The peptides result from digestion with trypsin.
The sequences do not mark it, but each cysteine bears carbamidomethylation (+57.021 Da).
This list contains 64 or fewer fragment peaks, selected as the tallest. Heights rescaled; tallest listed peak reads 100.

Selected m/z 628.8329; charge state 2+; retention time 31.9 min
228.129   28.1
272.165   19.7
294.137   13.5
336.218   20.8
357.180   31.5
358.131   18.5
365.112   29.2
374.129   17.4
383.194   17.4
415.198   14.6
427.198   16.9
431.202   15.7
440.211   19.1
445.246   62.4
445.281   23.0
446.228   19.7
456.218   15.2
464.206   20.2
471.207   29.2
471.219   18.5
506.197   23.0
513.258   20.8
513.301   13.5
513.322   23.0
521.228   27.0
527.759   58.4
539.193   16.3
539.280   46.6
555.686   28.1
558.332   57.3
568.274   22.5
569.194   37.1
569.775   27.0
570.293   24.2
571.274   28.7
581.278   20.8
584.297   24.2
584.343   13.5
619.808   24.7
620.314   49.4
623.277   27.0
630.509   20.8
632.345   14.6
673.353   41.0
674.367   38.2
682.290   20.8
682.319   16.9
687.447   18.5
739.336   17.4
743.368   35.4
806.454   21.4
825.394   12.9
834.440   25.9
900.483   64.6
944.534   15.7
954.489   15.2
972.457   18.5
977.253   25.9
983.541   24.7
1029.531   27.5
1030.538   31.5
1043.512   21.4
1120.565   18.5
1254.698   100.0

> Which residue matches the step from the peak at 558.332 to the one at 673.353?
The match is aspartate (D): gap 115.021, residue mass 115.027.

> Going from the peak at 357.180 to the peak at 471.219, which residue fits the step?
The two peaks differ by 114.039; this matches asparagine (N), residue mass 114.043.

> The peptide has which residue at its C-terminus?
Arginine, written R.

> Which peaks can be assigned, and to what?
445.246 y(4) | 558.332 y(5) | 673.353 y(6) | 900.483 y(8) | 1029.531 y(9) | 228.129 b(2) | 357.180 b(3) | 471.219 b(4) | 584.297 b(5) | 682.290 b(6)-NH3 | 620.314 precursor-NH3^2 | 358.131 internal NEN | 1030.538 y(9) M+1

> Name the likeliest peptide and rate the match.
INENIDIGNVR
Confidence: 99%

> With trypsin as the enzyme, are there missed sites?
None present.